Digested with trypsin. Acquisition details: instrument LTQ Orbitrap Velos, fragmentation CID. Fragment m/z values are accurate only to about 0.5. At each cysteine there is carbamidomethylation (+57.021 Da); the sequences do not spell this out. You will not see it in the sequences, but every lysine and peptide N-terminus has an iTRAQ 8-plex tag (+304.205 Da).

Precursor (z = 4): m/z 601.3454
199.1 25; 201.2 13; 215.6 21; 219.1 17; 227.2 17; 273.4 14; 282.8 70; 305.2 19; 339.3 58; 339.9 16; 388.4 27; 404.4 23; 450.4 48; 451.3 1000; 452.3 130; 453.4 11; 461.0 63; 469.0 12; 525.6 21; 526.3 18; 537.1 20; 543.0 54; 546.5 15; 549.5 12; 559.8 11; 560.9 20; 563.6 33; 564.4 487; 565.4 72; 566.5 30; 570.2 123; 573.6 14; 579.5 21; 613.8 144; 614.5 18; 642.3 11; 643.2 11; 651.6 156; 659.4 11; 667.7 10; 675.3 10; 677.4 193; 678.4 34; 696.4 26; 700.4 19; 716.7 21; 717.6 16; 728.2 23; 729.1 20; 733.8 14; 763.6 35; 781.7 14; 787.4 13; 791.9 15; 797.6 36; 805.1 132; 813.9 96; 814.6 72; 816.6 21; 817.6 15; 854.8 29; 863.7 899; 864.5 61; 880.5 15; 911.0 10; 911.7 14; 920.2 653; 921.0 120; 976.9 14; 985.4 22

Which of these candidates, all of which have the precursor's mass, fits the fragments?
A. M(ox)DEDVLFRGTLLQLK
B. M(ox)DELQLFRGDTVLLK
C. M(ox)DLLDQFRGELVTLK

Option B. The number of matched b and y ions is 9 for A, 15 for B and 9 for C.

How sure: confident, 99%
Marked peaks: 451.3 y1 | 863.7 b12 2+ | 920.2 b13 2+ | 564.4 y2 | 677.4 y3 or b8 2+ | 805.1 b11-H2O 2+ | 813.9 b11 2+ | 565.4 y2 isotope | 282.8 y2 2+ | 339.3 y3 2+ | 797.6 y11 2+ | 763.6 b10 2+ | 696.4 b3